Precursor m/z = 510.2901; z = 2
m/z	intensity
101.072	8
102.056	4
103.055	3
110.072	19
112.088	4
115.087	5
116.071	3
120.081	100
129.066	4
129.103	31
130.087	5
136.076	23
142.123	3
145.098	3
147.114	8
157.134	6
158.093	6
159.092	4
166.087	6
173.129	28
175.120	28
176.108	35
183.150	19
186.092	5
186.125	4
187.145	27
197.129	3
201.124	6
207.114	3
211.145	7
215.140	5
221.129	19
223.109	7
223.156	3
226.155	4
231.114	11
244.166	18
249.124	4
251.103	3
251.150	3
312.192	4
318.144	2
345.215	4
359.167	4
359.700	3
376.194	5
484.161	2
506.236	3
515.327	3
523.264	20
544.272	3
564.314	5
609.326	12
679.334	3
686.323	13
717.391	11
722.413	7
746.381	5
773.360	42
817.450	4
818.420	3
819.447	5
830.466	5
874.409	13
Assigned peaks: 147.114 y1+ +K | 244.166 y2+ +P | 345.215 y3+ +T | 609.326 y5+ +TY | 722.413 y6+ +L | 201.124 b2+ +SI | 129.103 y1-H2O+ | 130.087 y1-NH3+ | 226.155 y2-H2O+ | 173.129 a2+ | 136.076 imm Y
What it could be: {"SIPLTYTPK": "firm"}
Formula: C48H78N10O14
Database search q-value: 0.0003
Neutral mass: 1018.566 Da
Stretches of unproven order: S1-I2, T5-Y6

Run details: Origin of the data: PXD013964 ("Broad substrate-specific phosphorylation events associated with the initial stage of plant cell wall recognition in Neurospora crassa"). Sampled organism(s): Neurospora crassa. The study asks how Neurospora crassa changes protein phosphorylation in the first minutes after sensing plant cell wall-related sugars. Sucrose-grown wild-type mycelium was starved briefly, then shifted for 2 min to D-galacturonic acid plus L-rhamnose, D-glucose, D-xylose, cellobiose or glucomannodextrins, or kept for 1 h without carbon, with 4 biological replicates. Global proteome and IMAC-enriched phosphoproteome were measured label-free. The sample: strain: FGSC 2489; genotype: wild type; medium: Vogel's salts, pre-grown on 2% sucrose; treatment: cellobiose; dose: 0.5%; time: 2 minute. Digestion protease: trypsin. These spectra were measured on Q Exactive.